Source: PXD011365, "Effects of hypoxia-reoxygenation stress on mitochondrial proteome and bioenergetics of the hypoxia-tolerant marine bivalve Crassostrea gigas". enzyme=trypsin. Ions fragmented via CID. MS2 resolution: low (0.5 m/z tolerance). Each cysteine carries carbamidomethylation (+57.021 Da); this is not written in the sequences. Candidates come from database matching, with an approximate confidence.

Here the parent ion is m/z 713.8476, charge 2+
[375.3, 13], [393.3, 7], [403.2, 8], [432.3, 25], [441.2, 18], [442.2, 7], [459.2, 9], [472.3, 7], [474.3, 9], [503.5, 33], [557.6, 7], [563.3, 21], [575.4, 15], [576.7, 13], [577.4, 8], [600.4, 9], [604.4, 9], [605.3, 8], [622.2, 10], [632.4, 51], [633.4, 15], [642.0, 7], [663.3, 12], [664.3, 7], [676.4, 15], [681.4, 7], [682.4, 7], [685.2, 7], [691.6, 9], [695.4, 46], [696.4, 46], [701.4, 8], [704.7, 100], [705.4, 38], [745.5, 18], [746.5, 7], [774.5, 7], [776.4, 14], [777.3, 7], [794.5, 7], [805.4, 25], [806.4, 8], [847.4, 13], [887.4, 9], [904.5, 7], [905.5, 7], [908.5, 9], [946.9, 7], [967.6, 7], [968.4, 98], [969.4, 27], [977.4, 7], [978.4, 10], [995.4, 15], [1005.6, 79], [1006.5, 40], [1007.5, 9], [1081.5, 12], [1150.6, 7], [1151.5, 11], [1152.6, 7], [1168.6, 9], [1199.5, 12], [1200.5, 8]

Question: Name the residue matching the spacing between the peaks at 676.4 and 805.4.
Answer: A difference of 129.0 is observed; it matches glutamate (E), residue mass 129.0.

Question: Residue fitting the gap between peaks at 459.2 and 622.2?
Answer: The difference is 163.0, which corresponds to tyrosine (Y), residue mass 163.1.

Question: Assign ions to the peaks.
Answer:
375.3 → y3
432.3 → y4
563.3 → y5
676.4 → y6
805.4 → y7
403.2 → y7²⁺
968.4 → y8
1081.5 → y9
1168.6 → y10
642.0 → y11²⁺
459.2 → b5
622.2 → b6
995.4 → b9
1151.5 → b11
1150.6 → y10-H2O
441.2 → b5-H2O
847.4 → b8-NH3
977.4 → b9-H2O
978.4 → b9-NH3
704.7 → precursor-H2O²⁺
806.4 → y7 M+1
969.4 → y8 M+1
1152.6 → b11 M+1

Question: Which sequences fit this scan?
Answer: SGNSLYELMGVEK
Confidence: 0.99
Lower-ranked matches: none

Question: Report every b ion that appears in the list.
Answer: b5, b6, b9 and b11.

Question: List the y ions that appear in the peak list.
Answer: y3, y4, y5, y6, y7, y8, y9, y10 and y11.